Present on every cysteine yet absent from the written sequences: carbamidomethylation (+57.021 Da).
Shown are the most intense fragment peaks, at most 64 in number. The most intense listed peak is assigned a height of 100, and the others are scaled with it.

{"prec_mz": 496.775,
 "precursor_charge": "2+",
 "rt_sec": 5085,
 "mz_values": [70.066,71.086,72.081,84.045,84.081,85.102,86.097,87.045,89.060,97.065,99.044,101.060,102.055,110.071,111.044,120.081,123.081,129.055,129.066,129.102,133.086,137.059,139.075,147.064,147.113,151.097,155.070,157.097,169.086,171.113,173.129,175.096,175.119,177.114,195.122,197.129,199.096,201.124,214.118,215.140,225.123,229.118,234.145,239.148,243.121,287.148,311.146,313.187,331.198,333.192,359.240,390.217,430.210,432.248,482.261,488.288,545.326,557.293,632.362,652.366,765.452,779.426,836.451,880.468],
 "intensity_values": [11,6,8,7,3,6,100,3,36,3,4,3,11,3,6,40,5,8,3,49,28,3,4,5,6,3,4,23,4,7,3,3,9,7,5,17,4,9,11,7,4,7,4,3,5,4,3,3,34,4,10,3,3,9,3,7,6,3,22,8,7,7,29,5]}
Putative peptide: [Carbamyl]-LGFSLTPSK, probability 0.99
Modified residues: carbamylation on the N-terminus; Elemental formula: C45H73N11O14; Calculated monoisotopic mass: 991.5338 Da; Matched intensity: 60%; From protein: Coilin (COIL, P38432); Protein positions: 298-306; Species: Homo sapiens; Neutral mass: 991.535 Da; Stretches of unproven order: none
Interpreted peaks:
imm. L/I: 86.097
a1: 129.102
imm. F: 120.081
y3: 331.198
y8: 836.451
b1: 157.097
y6: 632.362
int(LT-H2O): 197.129
imm. P: 70.066
b2: 214.118
y4: 432.248
int(SL): 201.124
int(LT): 215.140
y7: 779.426
y1: 147.113
y5: 545.326
a3: 333.192
y2: 234.145
imm. K-NH3: 84.081
b4-H2O: 430.210
y7^2: 390.217
y3-H2O: 313.187
int(SL-CO): 173.129

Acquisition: Species sampled: Homo sapiens. Sample details: strain: U2OS; treatment: hydroxyurea; time: 2 h; extract: His10-SUMO-2 conjugate purification (denaturing). Protein digestion was performed with trypsin. The data were collected using HCD fragmentation.